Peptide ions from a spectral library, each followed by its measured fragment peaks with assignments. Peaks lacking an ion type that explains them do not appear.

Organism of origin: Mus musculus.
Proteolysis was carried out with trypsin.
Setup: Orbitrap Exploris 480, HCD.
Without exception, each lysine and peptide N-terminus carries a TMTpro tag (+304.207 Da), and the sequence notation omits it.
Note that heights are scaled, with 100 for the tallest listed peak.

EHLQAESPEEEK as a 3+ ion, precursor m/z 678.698
* 157.098:4 internal SP-CO
* 185.093:7 internal SP
* 199.109:15 internal PE-CO
* 200.104:4 internal QA
* 227.104:20 internal PE
* 242.152:6 internal LQ
* 286.164:45 b2++
* 305.216:7 intact tag
* 314.137:4 internal ESP
* 342.706:19 b3++
* 356.148:9 internal PEE
* 397.730:4 b4-H2O++
* 406.265:3 a1
* 406.736:74 b4++
* 434.260:31 b1
* 442.255:38 b5++
* 451.323:35 y1
* 459.251:6 y5-H2O++
* 468.257:17 y5++
* 485.191:3 internal PEEE
* 498.264:4 b6-NH3++
* 506.776:21 b6++
* 511.774:3 y6++
* 541.286:6 b7-H2O++
* 543.325:13 a2
* 550.293:6 b7++
* 562.356:5 y2-H2O
* 571.320:100 b2
* 580.366:30 y2
* 656.409:11 a3
* 684.405:50 b3
* 691.399:8 y3-H2O
* 709.410:38 y3
* 784.468:5 a4
* 812.464:20 b4
* 820.443:10 y4-H2O
* 838.453:26 y4
* 883.502:10 b5
* 917.496:3 y5-H2O
* 935.507:52 y5
* 984.551:4 a6
* 1004.528:3 y6-H2O
* 1012.545:12 b6
* 1022.540:18 y6
* 1071.585:3 a7
* 1081.569:4 b7-H2O
* 1082.570:4 b7-H2O isotope
* 1099.578:6 b7
* 1151.581:5 y7
* 1222.621:7 y8
P(correct): 99%